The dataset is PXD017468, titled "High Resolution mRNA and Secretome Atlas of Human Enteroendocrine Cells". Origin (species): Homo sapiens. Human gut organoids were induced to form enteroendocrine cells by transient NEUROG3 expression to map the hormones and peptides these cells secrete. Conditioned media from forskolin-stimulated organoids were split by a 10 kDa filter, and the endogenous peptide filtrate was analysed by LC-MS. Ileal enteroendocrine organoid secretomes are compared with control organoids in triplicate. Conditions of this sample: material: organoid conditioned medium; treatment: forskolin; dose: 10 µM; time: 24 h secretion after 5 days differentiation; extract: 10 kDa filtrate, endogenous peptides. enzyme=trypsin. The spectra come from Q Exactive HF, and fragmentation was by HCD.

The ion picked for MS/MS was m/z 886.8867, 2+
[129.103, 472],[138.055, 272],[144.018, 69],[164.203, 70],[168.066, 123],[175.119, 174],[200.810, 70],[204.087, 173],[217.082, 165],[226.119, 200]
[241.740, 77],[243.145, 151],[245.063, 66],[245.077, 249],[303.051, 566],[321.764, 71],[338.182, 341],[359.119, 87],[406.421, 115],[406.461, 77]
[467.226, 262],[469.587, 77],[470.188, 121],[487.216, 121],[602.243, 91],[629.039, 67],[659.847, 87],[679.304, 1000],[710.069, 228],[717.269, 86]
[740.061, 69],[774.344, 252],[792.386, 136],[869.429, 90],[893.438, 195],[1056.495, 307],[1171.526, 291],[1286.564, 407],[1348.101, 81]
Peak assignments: 175.12 -> y(1), 338.18 -> y(2), 467.23 -> y(3), 679.30 -> y(5), 792.39 -> y(6), 893.44 -> y(7), 1056.50 -> y(8), 1171.53 -> y(9), 1286.56 -> y(10), 245.08 -> b(2), 359.12 -> b(3), 487.22 -> b(4), 602.24 -> b(5), 717.27 -> b(6), 470.19 -> b(4)-NH3, 217.08 -> a(2), 243.15 -> int. NK
Ranking:
1) DENKDDYTIPDEYR (99%)
Share of listed intensity explained: 55%; Bonds covered: 11 of 13; Precursor neutral mass: 1771.759 Da